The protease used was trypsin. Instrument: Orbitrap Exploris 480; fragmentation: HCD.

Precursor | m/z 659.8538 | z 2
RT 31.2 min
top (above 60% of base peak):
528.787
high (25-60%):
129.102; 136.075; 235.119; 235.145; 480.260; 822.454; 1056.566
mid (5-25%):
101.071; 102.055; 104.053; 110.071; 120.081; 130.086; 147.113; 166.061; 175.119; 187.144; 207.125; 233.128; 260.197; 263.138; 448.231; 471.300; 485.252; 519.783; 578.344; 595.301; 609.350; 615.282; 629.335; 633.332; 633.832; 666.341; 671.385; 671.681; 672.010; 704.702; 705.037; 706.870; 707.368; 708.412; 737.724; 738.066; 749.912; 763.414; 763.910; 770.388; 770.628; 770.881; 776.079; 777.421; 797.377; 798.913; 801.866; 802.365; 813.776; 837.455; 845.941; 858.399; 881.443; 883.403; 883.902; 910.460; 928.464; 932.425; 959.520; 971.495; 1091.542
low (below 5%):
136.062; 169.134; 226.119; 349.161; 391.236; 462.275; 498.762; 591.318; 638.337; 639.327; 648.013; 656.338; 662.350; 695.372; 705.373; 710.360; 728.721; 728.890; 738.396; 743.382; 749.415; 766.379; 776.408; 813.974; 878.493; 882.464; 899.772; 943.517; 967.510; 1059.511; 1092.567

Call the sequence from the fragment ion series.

The precursor at m/z 659.8538 with charge 2+ has a neutral mass of 1317.693 Da.

With water plus a proton (19.018) as the starting point, the y ladder from the C-terminus reads:
y1 147.113: +128.095 = K
y2 260.197: +113.084 = L/I
y3 391.236: +131.039 = M
y4 462.275: +71.039 = A
y6 708.412: +246.137 = possibly F + V (order not shown)
y7 822.454: +114.042 = N
y8 959.520: +137.066 = H
y9 1056.566: +97.046 = P
Interval from the last y ion to the full peptide (MH+): 262.13 = possibly V + Y (order not shown)

b series (read from the N-terminus; start 1.007, a proton):
b2 263.138: +262.131 = possibly V + Y (order not shown)
b 710.360: +447.222 = an unread stretch
b 928.464: +218.104 = possibly A + F (order not shown)
b 1059.511: +131.047 = M
Taking water and the last b ion from MH+ leaves 241.18 = possibly K + L/I (order not shown)

b 710.360 plus y 708.412 differs from the neutral mass plus two protons by 99.06 = V
b 710.360 plus y 462.275 differs from the neutral mass plus two protons by 147.07 = F

From these steps alone: {262.131}PHNVFAMLK. L stands for leucine or isoleucine, which have the same mass.

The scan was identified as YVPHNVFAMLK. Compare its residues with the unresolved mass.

YV weighs 262.132, for the gap of 262.131.
Whole peptide: calculated 1317.690 Da, measured 1317.693.

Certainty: high, 99%
Fragment matches:
* 147.113 = y1 +K
* 260.197 = y2 +L
* 391.236 = y3 +M
* 462.275 = y4 +A
* 708.412 = y6 +VF
* 822.454 = y7 +N
* 959.520 = y8 +H
* 480.260 = y8(2+)
* 1056.566 = y9 +P
* 528.787 = y9(2+)
* 263.138 = b2 +YV
* 710.360 = b6
* 928.464 = b8 +FA
* 1059.511 = b9 +M
* 129.102 = y1-H2O
* 130.086 = y1-NH3
* 910.460 = b8-H2O
* 235.145 = a2
* 207.125 = internal PH-CO
* 235.119 = internal PH
* 349.161 = internal PHN
* 448.231 = internal VPHN
* 595.301 = internal PHNVF
* 666.341 = internal PHNVFA
* 104.053 = imm. M
* 110.071 = imm. H
* 120.081 = imm. F
* 136.075 = imm. Y